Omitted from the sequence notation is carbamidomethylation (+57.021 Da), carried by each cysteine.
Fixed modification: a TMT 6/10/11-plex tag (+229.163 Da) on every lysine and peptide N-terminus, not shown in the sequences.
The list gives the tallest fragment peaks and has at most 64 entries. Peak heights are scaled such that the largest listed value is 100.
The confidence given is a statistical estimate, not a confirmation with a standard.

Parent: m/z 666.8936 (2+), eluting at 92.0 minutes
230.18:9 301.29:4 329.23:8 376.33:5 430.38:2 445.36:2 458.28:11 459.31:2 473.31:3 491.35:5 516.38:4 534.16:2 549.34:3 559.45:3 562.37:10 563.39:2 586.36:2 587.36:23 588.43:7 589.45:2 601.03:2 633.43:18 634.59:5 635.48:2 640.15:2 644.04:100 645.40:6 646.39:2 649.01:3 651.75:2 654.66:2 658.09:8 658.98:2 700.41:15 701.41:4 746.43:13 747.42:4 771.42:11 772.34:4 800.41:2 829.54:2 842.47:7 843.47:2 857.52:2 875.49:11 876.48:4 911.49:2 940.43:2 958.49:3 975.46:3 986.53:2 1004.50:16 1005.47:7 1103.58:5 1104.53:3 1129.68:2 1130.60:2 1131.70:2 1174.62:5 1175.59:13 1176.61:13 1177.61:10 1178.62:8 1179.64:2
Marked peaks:
376.33 → y1
491.35 → y2
562.37 → y3
633.43 → y4
746.43 → y5
875.49 → y6
1004.50 → y7
329.23 → b1
458.28 → b2
587.36 → b3
700.41 → b4
771.42 → b5
842.47 → b6
473.31 → y2-H2O
857.52 → y6-H2O
986.53 → y7-H2O
301.29 → a1
559.45 → a3
459.31 → b2 isotope
563.39 → y3 isotope
588.43 → b3 isotope
634.59 → y4 isotope
701.41 → b4 isotope
747.42 → y5 isotope
772.34 → b5 isotope
843.47 → b6 isotope
876.48 → y6 isotope
1005.47 → y7 isotope
Matches:
1. VEEIAAS(+27.99)K	90%
PTMs: formylation on S7 | Calculated monoisotopic mass: 1331.7702 Da | Explained intensity: 46% | Protein match: Large ribosomal subunit protein eL20 (RPL18A, Q02543) | Residues: 129-136 | Measured neutral mass: 1331.773 Da | Order not shown by the fragments: none

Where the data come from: This one is from Homo sapiens. Sample conditions: strain: OCI-AML3; material: cells. Proteins were cut into peptides with trypsin. Fragment ions were generated by CID. Fragment tolerance: 0.5 m/z.